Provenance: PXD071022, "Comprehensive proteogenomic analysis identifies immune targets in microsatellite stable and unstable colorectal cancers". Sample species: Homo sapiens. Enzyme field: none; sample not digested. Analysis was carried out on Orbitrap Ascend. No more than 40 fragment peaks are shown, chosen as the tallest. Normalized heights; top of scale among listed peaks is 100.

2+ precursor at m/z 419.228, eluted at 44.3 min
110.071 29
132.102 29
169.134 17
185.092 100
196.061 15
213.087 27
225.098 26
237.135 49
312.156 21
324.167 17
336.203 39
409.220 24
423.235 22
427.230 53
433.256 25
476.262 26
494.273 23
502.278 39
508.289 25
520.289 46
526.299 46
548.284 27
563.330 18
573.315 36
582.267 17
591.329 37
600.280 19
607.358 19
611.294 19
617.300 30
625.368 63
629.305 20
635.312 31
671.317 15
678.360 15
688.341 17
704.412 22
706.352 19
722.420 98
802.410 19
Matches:
1. DPVVHSAL | 0.99
Modified residues: none; Chemical formula: C37H60N10O12; Calculated mass: 836.4392 Da; Share of listed intensity explained: 77%; Backbone bonds with an ion: 7 of 7; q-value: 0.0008; From protein: 4'-phosphopantetheine phosphatase (PANK4, Q9NVE7); Protein's organism: Homo sapiens; Order not shown by the fragments: none
Explained peaks:
110.071 29 imm(H)
132.102 29 y1
169.134 17 ?
185.092 100 a2
196.061 15 ?
213.087 27 b2
225.098 26 int. HS
237.135 49 int. VH
312.156 21 b3
324.167 17 int. VHS
336.203 39 int. VVH
409.220 24 y4-H2O
423.235 22 int. VVHS
427.230 53 y4
433.256 25 int. PVVH
476.262 26 ?
494.273 23 ?
502.278 39 ?
508.289 25 y5-H2O
520.289 46 a5
526.299 46 y5
548.284 27 b5
563.330 18 ?
573.315 36 ?
582.267 17 ?
591.329 37 int. PVVHSA
600.280 19 ?
607.358 19 y6-H2O
611.294 19 ?
617.300 30 b6-H2O
625.368 63 y6
629.305 20 ?
635.312 31 b6
671.317 15 ?
678.360 15 a7
688.341 17 b7-H2O
704.412 22 y7-H2O
706.352 19 b7
722.420 98 y7
802.410 19 ?